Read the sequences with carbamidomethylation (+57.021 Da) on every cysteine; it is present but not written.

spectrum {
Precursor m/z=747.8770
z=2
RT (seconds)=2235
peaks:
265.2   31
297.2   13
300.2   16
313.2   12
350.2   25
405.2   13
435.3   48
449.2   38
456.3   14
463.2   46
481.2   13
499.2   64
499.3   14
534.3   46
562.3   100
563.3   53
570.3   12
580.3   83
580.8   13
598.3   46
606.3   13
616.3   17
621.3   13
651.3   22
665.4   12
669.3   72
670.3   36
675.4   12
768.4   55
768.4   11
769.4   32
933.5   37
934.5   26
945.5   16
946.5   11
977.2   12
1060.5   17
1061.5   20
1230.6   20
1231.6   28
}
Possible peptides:
#1 IEGYVPSQADVAVF, probability 0.99
Molecular formula: C69H103N15O22
Monoisotopic mass: 1493.7402 Da
Precursor mass error: -0.5 ppm
Explained intensity: 36%
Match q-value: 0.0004
Taxon: Homo sapiens
Measured neutral mass: 1493.739 Da
Residues the ladder does not order: I1-G3, P6-Q8, V11-A12, V13-F14
Fragment annotation: 265.2 -> y2, 300.2 -> b3, 435.3 -> y4, 463.2 -> b4, 534.3 -> a5, 562.3 -> b5, 621.3 -> y6, 933.5 -> y9, 934.5 -> y9 isotope, 945.5 -> b9, 946.5 -> b9 isotope, 1060.5 -> b10, 1230.6 -> b12

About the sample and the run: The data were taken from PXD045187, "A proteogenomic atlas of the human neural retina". The specimen is from Homo sapiens. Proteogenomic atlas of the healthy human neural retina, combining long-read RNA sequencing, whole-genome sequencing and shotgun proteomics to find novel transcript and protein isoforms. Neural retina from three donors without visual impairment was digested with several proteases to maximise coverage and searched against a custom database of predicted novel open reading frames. Recorded for this sample: material: neural retina; clinical group: healthy (no visual impairment). Digestion protease: chymotrypsin. Instrument | timsTOF Pro 2. MS2 resolution: low (0.5 m/z tolerance).